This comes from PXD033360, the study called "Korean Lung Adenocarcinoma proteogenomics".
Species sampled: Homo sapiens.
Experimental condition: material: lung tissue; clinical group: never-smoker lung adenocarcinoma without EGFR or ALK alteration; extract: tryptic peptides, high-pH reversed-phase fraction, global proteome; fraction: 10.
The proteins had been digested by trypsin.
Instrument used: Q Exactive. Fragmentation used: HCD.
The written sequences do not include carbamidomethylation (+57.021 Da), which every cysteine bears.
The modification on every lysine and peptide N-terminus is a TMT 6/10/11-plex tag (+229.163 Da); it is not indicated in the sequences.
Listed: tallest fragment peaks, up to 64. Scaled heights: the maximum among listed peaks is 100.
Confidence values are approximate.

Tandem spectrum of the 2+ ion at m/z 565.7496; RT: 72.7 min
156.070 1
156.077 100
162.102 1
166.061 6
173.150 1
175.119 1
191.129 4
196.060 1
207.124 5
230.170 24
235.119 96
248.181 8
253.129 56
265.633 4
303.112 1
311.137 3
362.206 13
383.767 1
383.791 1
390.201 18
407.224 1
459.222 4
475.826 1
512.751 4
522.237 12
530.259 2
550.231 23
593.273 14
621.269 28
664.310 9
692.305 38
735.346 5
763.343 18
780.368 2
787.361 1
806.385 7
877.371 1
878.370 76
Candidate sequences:
* CCAAADPH - near certain
Modified residues: only the fixed ones
Calculated mass: 1129.4848 Da
Bond coverage: 7 of 7
Species: Homo sapiens
Termini: one end was not made by the enzyme
Order not fixed by the main ion series: none
Interpreted peaks: y1 at 156.077, y2-H2O at 235.119, b6 at 878.370, y2 at 253.129, b4 at 692.305, b3 at 621.269, intact tag at 230.170, b2 at 550.231, b1 at 390.201, b5 at 763.343, a3 at 593.273, a1 at 362.206, a2 at 522.237, a4 at 664.310, a5 at 735.346, int. CAA at 303.112